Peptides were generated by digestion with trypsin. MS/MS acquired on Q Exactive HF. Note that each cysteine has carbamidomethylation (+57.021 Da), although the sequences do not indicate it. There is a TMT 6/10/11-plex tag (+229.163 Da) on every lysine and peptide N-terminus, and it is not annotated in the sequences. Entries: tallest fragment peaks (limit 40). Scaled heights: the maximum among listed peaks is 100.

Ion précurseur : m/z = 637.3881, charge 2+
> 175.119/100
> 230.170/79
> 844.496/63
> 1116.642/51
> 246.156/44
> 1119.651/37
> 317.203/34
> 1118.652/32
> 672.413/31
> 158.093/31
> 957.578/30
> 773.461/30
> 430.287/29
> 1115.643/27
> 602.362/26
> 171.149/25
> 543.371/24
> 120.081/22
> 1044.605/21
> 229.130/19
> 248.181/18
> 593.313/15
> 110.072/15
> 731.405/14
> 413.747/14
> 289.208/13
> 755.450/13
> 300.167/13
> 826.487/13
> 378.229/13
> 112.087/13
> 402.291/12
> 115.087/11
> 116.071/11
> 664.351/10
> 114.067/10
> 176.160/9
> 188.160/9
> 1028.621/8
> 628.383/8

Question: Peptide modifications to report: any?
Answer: Negative.

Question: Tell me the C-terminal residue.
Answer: R, that is, arginine.

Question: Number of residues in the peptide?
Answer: 10 amino acid residues.

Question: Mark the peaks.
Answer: 175.119 is y1+ +R; 246.156 is y2+ +A; 602.362 is y6+; 731.405 is y7+ +E; 317.203 is b1+ +S; 430.287 is b2+ +L; 543.371 is b3+ +L; 672.413 is b4+ +E; 773.461 is b5+ +T; 844.496 is b6+ +A; 957.578 is b7+ +L; 1028.621 is b8+ +A; 158.093 is y1-NH3+; 229.130 is y2-NH3+; 300.167 is y3-NH3+; 413.747 is y8-H2O++; 755.450 is b5-H2O+; 826.487 is b6-H2O+; 289.208 is a1+; 402.291 is a2+; 628.383 is parent-H2O++; 112.087 is imm. R-NH3; 230.170 is cleaved tag

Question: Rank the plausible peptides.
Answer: SLLETALAAR
Probability correct: 0.99

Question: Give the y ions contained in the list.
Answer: y1, y2, y6 and y7.

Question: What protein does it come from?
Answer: histidine kinase (Synpcc7942_1014, Q31PH5), residues 354 to 363; the same sequence is also encoded elsewhere (other genes: 1).

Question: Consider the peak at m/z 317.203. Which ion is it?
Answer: Peak at m/z 317.203, assigned b1+: the first residue (S), charge 1+.